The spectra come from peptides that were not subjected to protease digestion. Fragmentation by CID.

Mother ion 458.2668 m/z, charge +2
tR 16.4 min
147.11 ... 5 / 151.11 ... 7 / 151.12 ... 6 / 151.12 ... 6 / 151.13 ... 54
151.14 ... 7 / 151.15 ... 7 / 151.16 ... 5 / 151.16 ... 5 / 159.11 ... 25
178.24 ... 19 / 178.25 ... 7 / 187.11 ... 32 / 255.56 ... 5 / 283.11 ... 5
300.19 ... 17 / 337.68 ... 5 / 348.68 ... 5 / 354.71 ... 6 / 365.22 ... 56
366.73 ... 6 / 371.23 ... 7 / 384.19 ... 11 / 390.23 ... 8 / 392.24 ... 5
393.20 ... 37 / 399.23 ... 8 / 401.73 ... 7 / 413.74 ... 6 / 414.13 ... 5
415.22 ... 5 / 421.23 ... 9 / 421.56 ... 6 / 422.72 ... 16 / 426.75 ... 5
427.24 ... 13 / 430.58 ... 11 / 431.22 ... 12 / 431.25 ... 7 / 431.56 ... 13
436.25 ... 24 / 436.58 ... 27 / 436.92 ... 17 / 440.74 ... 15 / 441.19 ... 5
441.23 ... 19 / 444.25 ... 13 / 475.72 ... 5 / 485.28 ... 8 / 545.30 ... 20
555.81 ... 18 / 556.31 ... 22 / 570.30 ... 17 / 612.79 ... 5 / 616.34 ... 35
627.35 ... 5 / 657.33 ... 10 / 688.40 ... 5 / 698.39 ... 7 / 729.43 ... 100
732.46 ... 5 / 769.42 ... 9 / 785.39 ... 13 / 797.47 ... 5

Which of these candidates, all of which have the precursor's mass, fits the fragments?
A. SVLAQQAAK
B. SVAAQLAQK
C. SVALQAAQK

SVLAQQAAK, listed as A. Counting the matched b and y ions gives 11 for A, 5 for B and 7 for C.

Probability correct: 0.99
Peak assignments: 147.11 -> y1; 159.11 -> a2; 187.11 -> b2; 300.19 -> b3; 365.22 -> y7++; 371.23 -> b4; 399.23 -> y4-H2O; 545.30 -> y5; 616.34 -> y6; 627.35 -> b6; 698.39 -> b7; 729.43 -> y7; 769.42 -> b8